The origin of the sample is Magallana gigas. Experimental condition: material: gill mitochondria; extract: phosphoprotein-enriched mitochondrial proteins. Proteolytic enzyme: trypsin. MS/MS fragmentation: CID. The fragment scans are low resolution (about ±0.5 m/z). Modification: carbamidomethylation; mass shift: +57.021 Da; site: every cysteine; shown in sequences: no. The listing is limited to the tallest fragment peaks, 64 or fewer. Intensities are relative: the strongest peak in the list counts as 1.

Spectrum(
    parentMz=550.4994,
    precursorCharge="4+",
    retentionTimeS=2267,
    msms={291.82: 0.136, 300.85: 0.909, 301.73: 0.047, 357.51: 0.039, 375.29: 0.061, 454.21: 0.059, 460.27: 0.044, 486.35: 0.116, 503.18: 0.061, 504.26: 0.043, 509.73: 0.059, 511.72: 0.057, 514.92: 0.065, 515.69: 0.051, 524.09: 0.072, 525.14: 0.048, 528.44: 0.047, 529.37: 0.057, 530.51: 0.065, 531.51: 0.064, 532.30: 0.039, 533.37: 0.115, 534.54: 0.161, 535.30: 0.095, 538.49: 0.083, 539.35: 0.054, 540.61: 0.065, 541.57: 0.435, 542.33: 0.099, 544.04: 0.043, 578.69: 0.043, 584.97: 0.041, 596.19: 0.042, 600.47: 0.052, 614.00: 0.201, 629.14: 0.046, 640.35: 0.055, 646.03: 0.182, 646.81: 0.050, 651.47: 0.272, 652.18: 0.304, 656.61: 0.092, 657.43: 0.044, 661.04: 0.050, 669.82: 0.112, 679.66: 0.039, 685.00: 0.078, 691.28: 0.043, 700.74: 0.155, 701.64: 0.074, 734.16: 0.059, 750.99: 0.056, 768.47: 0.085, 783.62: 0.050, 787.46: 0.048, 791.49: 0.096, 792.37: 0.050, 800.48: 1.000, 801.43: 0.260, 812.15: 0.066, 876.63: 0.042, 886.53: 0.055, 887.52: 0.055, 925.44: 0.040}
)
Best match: VM[Oxidation]NSEGEM[Oxidation]TEKSEDPKIDK
Confidence: secure, 99%
Modified residues: oxidation on M2 and oxidation on M8 | Theoretical neutral mass: 2197.9719 Da | Precursor error: -1.5 ppm | Matched intensity: 43% | Cleavages seen: 6 of 18 | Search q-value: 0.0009 | Measured neutral mass: 2197.968 Da | Order taken from the database: M2-N3, S4-E5, G6-D14, I17-K19
Annotation: [(300.85, "y5++"), (375.29, "y3"), (486.35, "y4-NH3"), (503.18, "y4"), (541.57, "y14+++"), (600.47, "y5"), (614.00, "y16+++"), (700.74, "y18+++"), (791.49, "b14-H2O++"), (800.48, "b14++")]